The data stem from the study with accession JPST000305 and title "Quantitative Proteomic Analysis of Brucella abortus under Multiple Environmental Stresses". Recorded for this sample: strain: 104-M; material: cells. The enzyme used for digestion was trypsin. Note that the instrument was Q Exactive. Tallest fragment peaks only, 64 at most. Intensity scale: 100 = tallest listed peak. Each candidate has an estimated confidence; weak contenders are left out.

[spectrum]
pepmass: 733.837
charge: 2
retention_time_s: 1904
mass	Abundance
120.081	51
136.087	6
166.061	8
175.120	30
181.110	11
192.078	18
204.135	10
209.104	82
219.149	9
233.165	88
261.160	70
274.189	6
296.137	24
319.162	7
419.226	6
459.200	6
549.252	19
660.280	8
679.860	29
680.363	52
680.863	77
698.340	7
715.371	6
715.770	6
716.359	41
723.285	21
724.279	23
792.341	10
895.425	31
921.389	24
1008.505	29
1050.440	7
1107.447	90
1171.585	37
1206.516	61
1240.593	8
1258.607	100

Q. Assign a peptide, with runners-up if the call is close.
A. IFVGEEDQTEDGK
Confidence: 0.99

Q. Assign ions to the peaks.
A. 1107.447 is y10 | 233.165 is a2 | 261.160 is b2 | 1206.516 is y11 | 120.081 is imm(F) | 921.389 is y8 | 549.252 is y5 | 792.341 is y7 | 204.135 is y2 | 660.280 is y6-NH3 | 319.162 is y3
Likely co-fragmented peptide: AHSYINTYNVER/2 at m/z 733.86, with 175.120 is y1 | 209.104 is b2 | 296.137 is b3 | 459.200 is b4 | 895.425 is y7 | 1171.585 is y9 | 1258.607 is y10